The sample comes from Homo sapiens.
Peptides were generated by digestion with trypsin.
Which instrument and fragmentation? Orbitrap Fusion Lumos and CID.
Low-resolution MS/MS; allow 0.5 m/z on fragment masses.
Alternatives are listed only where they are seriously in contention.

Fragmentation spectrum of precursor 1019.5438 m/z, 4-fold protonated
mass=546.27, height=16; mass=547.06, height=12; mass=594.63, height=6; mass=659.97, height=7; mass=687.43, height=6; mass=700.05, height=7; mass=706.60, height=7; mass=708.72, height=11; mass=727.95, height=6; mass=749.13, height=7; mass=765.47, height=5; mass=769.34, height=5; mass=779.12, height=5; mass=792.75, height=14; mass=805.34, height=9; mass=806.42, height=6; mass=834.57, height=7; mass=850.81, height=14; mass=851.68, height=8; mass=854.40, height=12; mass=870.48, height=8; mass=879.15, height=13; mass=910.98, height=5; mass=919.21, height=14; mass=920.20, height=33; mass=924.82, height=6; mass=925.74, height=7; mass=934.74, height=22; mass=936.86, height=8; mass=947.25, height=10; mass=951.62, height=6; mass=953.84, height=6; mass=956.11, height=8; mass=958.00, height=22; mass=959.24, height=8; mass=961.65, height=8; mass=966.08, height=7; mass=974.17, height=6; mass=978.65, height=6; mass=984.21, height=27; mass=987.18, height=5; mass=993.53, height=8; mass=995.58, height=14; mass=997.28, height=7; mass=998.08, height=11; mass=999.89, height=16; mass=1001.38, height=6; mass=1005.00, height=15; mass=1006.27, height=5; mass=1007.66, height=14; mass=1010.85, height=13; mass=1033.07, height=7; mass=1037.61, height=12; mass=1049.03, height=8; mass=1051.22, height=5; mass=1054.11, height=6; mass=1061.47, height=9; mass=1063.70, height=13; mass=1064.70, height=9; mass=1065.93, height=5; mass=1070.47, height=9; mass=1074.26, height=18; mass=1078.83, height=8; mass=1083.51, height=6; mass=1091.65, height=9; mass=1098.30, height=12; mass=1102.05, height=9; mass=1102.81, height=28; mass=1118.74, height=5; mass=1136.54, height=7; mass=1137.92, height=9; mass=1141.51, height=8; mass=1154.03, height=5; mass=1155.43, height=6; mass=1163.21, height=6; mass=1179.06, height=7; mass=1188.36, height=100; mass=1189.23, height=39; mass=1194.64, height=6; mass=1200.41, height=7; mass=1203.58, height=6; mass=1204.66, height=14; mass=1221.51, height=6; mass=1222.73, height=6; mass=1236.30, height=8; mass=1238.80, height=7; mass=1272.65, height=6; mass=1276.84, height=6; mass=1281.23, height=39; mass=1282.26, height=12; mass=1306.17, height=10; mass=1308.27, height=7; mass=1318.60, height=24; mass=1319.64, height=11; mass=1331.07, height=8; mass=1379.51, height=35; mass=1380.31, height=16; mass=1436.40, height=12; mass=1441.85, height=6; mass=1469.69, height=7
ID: (+229.16)-TEFVVDNGLNPVWPAK(+229.16)PFHFQISNPEFAFLR
Confidence: very strong
Modifications: a TMT 6/10/11-plex tag on the N-terminus and a TMT 6/10/11-plex tag on K16; Chemical formula: C189[13C]8H286N44[15N]2O48; Monoisotopic mass: 4074.1562 Da; Bond coverage: 11 of 30; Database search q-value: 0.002; Protein match: 1-phosphatidylinositol 4,5-bisphosphate phosphodiesterase gamma-1 (PLCG1, P19174); Taxon: Homo sapiens; Observed mass: 4074.146 Da
Peak labels: 879.15 is y7 | 1188.36 is y18^2 | 1281.23 is y19^2 | 1331.07 is y20^2 | 1379.51 is y21^2 | 1436.40 is y22^2 | 958.00 is y22^3 | 995.58 is y23^3 | 805.34 is b5 | 920.20 is b6 | 1204.66 is b9 | 1318.60 is b10 | 934.74 is b15^2 | 1441.85 is b21^2 | 1319.64 is b10 iso1